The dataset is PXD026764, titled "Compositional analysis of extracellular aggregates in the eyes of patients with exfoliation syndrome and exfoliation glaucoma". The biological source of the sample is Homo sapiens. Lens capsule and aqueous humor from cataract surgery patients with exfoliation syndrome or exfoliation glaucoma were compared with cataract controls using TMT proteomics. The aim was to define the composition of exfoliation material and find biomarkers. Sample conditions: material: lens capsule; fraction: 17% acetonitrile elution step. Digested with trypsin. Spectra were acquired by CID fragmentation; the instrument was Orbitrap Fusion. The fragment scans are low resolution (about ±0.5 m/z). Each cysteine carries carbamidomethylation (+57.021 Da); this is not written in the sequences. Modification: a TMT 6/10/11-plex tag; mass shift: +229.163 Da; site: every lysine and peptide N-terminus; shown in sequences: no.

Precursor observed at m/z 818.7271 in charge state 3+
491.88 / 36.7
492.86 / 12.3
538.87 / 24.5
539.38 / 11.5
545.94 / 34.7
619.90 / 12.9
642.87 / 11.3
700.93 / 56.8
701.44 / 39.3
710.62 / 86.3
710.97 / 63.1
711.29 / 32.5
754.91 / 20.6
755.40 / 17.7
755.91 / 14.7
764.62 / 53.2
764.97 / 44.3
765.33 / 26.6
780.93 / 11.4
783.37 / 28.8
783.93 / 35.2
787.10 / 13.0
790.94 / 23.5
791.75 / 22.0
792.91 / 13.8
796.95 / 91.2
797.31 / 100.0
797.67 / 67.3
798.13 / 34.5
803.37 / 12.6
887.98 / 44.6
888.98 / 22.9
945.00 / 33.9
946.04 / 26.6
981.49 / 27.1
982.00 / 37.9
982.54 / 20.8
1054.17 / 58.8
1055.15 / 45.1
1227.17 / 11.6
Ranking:
1. RGPP[+15.9949]GAP[+15.9949]GEM[+15.9949]GPQGPP[+15.9949]GEP[+15.9949]GFR	25%
2. something else	75%
Observed mass: 2453.159 Da
Explained peaks: 491.88 -> y4, 790.94 -> y7, 887.98 -> y8, 945.00 -> y9, 642.87 -> b11++, 754.91 -> b13++, 783.93 -> b14++, 982.00 -> b18++, 1227.17 -> y12 or b10, 492.86 -> y4 isotope, 888.98 -> y8 isotope